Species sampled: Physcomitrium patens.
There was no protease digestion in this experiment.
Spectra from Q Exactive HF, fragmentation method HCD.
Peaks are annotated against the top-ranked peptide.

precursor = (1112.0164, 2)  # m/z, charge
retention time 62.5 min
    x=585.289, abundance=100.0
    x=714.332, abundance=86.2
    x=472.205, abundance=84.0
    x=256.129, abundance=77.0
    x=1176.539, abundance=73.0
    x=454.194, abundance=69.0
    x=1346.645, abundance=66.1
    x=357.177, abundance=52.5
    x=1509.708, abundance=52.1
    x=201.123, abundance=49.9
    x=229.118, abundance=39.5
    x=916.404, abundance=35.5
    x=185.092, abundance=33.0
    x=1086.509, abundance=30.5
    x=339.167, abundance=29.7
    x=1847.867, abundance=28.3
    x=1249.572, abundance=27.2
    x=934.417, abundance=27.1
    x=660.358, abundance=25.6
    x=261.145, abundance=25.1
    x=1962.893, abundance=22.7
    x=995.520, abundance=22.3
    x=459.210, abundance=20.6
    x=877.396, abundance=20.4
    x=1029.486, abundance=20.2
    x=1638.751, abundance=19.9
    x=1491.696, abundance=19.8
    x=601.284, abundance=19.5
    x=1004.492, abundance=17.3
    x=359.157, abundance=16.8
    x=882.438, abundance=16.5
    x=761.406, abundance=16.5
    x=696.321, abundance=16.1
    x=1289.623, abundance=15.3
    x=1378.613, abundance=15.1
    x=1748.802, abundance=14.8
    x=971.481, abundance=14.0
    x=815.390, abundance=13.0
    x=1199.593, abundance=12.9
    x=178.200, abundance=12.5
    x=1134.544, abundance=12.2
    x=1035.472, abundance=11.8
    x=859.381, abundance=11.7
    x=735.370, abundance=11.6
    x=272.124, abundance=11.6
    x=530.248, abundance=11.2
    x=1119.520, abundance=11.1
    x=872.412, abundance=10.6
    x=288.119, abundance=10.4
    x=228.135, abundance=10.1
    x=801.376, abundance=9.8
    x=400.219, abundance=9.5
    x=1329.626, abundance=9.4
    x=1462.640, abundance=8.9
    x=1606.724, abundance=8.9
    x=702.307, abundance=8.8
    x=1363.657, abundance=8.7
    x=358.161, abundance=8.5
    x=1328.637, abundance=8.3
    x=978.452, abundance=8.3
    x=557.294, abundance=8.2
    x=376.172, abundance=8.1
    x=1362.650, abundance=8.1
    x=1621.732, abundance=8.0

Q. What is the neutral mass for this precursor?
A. 2222.018 Da, from (m/z − 1.00728) × 2.

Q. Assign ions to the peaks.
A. y2 = 261.145, y3 = 376.172, y6 = 660.358, y7 = 761.406, y9 = 1004.492, y10 = 1119.520, y11 = 1176.539, y12 = 1289.623, y13 = 1346.645, y14 = 1509.708, y15 = 1638.751, b2 = 185.092, b3 = 256.129, b4 = 357.177, b5 = 472.205, b6 = 585.289, b7 = 714.332, b8 = 877.396, b9 = 934.417, b14 = 1462.640, b17 = 1748.802, b18 = 1847.867, b19 = 1962.893, y3-H2O = 358.161, y13-H2O = 1328.637, y13-NH3 = 1329.626, y14-H2O = 1491.696, y15-NH3 = 1621.732, b4-H2O = 339.167, b5-H2O = 454.194, b7-H2O = 696.321, b8-H2O = 859.381, b9-H2O = 916.404, b10-H2O = 1029.486, b11-H2O = 1086.509, a3 = 228.135, a6 = 557.294, internal DL-CO = 201.123, internal DL = 229.118, internal GVD = 272.124, internal ATD = 288.119, internal AATD = 359.157, internal KGVD = 400.219, internal TDLE = 459.210

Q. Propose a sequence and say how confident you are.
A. (ac)-AAATDLEYGLGDNETKGVDIE
Posterior probability: 99%

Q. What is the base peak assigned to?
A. For m/z 585.289, the assignment is b6: the first 6 residues (AAATDL), charge 1+.